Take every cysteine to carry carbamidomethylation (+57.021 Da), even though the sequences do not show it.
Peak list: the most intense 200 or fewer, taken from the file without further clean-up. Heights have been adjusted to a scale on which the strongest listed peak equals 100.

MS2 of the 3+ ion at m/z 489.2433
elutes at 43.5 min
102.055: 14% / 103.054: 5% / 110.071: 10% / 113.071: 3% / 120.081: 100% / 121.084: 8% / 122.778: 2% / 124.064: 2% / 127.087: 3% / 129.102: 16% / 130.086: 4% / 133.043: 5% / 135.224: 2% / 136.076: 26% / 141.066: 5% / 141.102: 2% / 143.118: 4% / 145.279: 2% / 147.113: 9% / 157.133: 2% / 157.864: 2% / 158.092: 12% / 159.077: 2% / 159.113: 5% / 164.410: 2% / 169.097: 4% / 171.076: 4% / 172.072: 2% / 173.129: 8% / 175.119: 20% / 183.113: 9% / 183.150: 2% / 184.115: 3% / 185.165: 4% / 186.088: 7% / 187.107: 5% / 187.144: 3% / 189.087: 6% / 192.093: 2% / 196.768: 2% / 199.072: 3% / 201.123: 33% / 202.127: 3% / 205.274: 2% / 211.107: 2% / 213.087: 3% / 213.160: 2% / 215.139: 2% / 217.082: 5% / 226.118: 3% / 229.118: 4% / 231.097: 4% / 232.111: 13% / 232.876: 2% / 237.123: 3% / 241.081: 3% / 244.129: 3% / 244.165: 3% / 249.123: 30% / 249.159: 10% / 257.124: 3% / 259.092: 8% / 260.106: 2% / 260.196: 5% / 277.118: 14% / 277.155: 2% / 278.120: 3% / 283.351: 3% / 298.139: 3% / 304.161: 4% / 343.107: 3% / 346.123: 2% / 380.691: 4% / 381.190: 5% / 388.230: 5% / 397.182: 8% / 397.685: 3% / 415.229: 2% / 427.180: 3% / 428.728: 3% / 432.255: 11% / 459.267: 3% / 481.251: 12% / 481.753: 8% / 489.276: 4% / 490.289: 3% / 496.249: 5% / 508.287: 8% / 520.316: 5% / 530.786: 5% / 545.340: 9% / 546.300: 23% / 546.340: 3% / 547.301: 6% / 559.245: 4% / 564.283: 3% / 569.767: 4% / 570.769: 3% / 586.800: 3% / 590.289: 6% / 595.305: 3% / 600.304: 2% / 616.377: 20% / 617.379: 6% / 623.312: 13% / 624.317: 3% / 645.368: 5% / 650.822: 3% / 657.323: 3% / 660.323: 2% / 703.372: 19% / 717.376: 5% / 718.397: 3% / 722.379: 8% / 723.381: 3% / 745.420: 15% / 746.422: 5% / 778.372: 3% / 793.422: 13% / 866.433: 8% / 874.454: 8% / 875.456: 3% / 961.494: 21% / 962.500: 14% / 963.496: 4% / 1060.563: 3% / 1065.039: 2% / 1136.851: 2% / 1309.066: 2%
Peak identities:
* 175.119 = y1
* 304.161 = y2
* 432.255 = y3
* 545.340 = y4
* 616.377 = y5
* 745.420 = y6
* 874.454 = y7
* 961.494 = y8
* 481.251 = y8(2+)
* 1060.563 = y9
* 530.786 = y9(2+)
* 595.305 = y10(2+)
* 277.118 = b2
* 158.092 = y1-NH3
* 415.229 = y3-NH3
* 428.728 = y7-H2O(2+)
* 650.822 = y11-H2O(2+)
* 249.123 = a2
* 346.123 = int(SEE)
* 102.055 = imm. E
* 120.081 = imm. F
* 121.084 = imm. F iso1
* 278.120 = b2 iso1
* 481.753 = y8(2+) iso1
* 546.340 = y4 iso1
* 617.379 = y5 iso1
* 746.422 = y6 iso1
* 875.456 = y7 iso1
* 962.500 = y8 iso1
* 963.496 = y8 iso2
Sequence: FEEVSEEALKER 99%
Chemical formula: C63H100N16O24
Precursor mass error: -1.1 ppm
Matched intensity: 42%
Bond coverage: 10 of 11
Protein: Small ribosomal subunit protein mS39 (ptcd3, A0A8C4GR04)
Species: Dicentrarchus labrax
Order not fixed by the main ion series: F1-E2
Another precursor seems to contribute: DIDKANYVSNGLR, charge 3, m/z 488.92; its peaks: b2 229.118, y4 459.267, y5 546.300, y6 645.368, b6 657.323

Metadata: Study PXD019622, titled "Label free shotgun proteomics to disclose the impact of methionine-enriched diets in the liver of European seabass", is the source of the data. The analysed material came from Dicentrarchus labrax. Experimental condition: material: liver; time: 85 days of feeding. The peptides come from proteins digested with trypsin. The experiment used Q Exactive as its mass spectrometer.